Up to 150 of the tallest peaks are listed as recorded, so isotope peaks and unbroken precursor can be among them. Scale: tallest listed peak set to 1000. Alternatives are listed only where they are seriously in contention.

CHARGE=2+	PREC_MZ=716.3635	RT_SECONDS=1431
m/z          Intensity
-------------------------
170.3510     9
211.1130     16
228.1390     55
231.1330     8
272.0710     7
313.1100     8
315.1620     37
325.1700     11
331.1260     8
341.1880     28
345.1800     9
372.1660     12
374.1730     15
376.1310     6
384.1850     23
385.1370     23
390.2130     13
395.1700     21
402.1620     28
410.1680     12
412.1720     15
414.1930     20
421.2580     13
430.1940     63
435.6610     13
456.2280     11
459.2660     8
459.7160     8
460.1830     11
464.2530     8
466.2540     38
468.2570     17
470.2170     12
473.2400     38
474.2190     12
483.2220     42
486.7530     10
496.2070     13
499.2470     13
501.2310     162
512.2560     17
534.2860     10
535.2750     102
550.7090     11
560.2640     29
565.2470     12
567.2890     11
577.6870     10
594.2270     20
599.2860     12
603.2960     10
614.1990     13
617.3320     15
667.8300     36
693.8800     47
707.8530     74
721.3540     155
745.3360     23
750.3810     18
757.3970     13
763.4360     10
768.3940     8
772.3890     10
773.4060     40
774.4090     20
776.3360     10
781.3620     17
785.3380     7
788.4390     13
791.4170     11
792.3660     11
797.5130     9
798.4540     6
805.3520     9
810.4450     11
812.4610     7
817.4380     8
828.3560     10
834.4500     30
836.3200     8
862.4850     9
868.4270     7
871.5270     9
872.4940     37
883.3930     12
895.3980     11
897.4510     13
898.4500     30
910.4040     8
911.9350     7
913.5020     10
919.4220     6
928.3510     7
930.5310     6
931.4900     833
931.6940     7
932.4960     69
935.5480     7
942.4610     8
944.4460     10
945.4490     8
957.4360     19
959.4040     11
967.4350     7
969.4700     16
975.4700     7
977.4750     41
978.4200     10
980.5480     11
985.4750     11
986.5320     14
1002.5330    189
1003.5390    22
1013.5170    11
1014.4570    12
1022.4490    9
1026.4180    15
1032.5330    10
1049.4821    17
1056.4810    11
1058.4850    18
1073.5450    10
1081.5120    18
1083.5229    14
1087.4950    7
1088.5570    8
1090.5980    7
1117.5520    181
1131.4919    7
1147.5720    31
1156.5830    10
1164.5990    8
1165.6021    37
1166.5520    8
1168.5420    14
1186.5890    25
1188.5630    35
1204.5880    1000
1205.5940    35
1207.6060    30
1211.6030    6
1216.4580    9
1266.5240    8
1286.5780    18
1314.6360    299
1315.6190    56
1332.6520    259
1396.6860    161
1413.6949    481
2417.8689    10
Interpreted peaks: 535.2750 y5 | 721.3540 y6 +W | 834.4500 y7 +L | 931.4900 y8 +P | 466.2540 y8++ | 1002.5330 y9 +A | 1117.5520 y10 +D | 1204.5880 y11 +S | 1332.6520 y12 +Q | 228.1390 b2 +VQ | 315.1620 b3 +S | 430.1940 b4 +D | 501.2310 b5 +A | 897.4510 b8 +PLW | 1083.5229 b10 +N(deam)A | 231.1330 y2-NH3 | 1186.5890 y11-H2O | 1314.6360 y12-H2O | 1315.6190 y12-NH3 | 483.2220 b5-H2O | 1166.5520 b11-H2O | 473.2400 a5 | 707.8530 prec-NH3++ | 331.1260 int. QSD | 402.1620 int. QSDA | 512.2560 int. PLWN(deam) | 932.4960 y8 isotope | 1003.5390 y9 isotope | 1205.5940 y11 isotope
First choice: VQSDAPLWN(deam)ATTK [high]
Mods: deamidation on N9
Elemental formula: C63H98N16O22
Explained intensity: 63%
Backbone bonds with an ion: 9 of 12
Precursor neutral mass: 1430.712 Da
Order not fixed by the main ion series: N9-A10, T11-K13

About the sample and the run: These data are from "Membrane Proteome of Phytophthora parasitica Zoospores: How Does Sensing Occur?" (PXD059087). The biological material was derived from Phytophthora nicotianae. The sample: material: zoospore flagella membrane fraction; time: zoospore stage; medium: V8 liquid medium, then 2% water agar for 7 days, zoospores released in water; extract: membrane-enriched (Mem-PER), SDS-PAGE gel band in-gel tryptic digest. Proteins were subjected to digestion with trypsin. Measured on timsTOF Pro.